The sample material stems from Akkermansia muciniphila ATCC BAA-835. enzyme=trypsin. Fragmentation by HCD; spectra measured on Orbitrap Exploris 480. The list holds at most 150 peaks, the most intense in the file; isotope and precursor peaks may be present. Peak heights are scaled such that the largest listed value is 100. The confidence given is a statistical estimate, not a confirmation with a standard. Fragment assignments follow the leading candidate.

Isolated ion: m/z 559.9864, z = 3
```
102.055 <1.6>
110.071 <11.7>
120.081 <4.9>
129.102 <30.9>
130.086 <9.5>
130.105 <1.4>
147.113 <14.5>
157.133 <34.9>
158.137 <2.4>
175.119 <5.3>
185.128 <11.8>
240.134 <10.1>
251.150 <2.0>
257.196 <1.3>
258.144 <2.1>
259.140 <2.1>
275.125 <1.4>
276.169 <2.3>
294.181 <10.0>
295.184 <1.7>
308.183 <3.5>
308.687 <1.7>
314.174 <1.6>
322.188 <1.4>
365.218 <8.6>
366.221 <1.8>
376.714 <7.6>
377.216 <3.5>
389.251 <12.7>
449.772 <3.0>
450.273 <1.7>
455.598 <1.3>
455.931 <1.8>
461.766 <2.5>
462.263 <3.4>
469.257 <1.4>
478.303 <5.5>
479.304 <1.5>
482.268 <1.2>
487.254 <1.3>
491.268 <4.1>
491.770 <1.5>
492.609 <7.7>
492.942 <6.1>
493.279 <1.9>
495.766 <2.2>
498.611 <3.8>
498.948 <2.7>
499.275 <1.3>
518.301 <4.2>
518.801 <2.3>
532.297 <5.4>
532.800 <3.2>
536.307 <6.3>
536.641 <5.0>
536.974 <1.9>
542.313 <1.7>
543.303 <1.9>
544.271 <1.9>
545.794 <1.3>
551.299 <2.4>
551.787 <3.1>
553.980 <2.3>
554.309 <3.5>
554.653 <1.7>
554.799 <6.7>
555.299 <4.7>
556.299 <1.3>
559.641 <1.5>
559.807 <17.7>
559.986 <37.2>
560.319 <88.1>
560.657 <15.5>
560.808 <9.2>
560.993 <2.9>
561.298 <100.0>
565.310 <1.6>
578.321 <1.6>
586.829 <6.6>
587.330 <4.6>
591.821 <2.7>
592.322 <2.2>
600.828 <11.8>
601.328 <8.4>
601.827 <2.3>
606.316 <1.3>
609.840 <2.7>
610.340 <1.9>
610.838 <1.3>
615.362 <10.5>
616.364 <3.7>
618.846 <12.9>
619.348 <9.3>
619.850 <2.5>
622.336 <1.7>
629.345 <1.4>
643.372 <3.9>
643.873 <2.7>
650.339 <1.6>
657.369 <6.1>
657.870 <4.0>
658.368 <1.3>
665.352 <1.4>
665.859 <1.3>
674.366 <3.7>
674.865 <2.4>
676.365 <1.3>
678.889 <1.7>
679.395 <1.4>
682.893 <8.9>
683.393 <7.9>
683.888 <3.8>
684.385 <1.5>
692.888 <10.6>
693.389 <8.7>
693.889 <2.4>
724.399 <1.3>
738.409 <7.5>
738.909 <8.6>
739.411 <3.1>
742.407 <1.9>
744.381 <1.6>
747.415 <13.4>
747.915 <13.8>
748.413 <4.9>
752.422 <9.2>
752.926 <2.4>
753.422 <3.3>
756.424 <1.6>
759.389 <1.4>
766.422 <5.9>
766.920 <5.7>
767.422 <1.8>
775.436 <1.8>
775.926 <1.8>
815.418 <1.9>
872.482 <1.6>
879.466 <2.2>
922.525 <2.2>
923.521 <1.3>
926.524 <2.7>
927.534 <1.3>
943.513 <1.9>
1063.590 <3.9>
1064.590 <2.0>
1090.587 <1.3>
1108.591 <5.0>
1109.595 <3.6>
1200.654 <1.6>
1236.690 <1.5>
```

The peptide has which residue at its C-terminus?
Lysine [K].

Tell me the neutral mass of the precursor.
Computed: 1676.937 Da. Method: (m/z − 1.00728) × 3.

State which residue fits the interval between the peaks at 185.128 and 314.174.
Delta = 129.046; match: glutamate (E) (residue mass 129.043).

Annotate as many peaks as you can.
147.113 [y1 +K]; 294.181 [y2 +F]; 365.218 [y3 +A]; 478.303 [y4 +I]; 615.362 [y5 +H]; 308.183 [y5^2+]; 752.422 [y6 +H]; 376.714 [y6^2+]; 922.525 [y8 +GI]; 461.766 [y8^2+]; 1108.591 [y10 +GE]; 554.799 [y10^2+]; 1236.690 [y11 +K]; 618.846 [y11^2+]; 682.893 [y12^2+ +K]; 455.598 [y12^3+]; 747.415 [y13^2+ +E]; 498.611 [y13^3+]; 536.307 [y14^3+ +I]; 185.128 [b2 +AI]; 314.174 [b3 +E]; 756.424 [b7]; 926.524 [b9 +GI]; 1063.590 [b10 +H]; 532.297 [b10^2+]; 1200.654 [b11 +H]; 600.828 [b11^2+]; 657.369 [b12^2+ +I]; 692.888 [b13^2+ +A]; 766.422 [b14^2+ +F]; 129.102 [y1-H2O]; 130.086 [y1-NH3]; 276.169 [y2-H2O]; 1090.587 [y10-H2O]; 545.794 [y10-H2O^2+]; 609.840 [y11-H2O^2+]; 738.409 [b7-H2O]; 591.821 [b11-H2O^2+]; 157.133 [a2]; 553.980 [precursor-H2O^3+]; 554.309 [precursor-NH3^3+]; 559.986 [precursor^3+]; 240.134 [internal EK-H2O]; 251.150 [internal IH]; 257.196 [internal KK]; 258.144 [internal EK]; 275.125 [internal HH]; 322.188 [internal HIA]; 469.257 [internal HIAF]; 102.055 [imm(E)]; 110.071 [imm(H)]; 120.081 [imm(F)]; 130.105 [y1-H2O 13C]; 158.137 [a2 13C]; 295.184 [y2 13C]; 308.687 [y5^2+ 13C]; 366.221 [y3 13C]; 377.216 [y6^2+ 13C]; 455.931 [y12^3+ 13C]; 479.304 [y4 13C]; 498.948 [y13^3+ 13C]; 532.800 [b10^2+ 13C]; 536.641 [y14^3+ 13C]; 536.974 [y14^3+ 13C2]; 555.299 [y10^2+ 13C]; 592.322 [b11-H2O^2+ 13C]; 601.328 [b11^2+ 13C]; 601.827 [b11^2+ 13C2]; 610.340 [y11-H2O^2+ 13C]; 610.838 [y11-H2O^2+ 13C2]; 616.364 [y5 13C]; 619.348 [y11^2+ 13C]; 619.850 [y11^2+ 13C2]; 657.870 [b12^2+ 13C]; 658.368 [b12^2+ 13C2]; 683.393 [y12^2+ 13C]; 683.888 [y12^2+ 13C2]; 684.385 [y12^2+ 13C3]; 693.389 [b13^2+ 13C]; 693.889 [b13^2+ 13C2]; 739.411 [b7-H2O 13C]; 747.915 [y13^2+ 13C]; 748.413 [y13^2+ 13C2]; 753.422 [y6 13C]; 766.920 [b14^2+ 13C]; 767.422 [b14^2+ 13C2]; 923.521 [y8 13C]; 927.534 [b9 13C]; 1064.590 [b10 13C]; 1109.595 [y10 13C]

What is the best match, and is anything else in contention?
AIEKKGEGIHHIAFK, 99%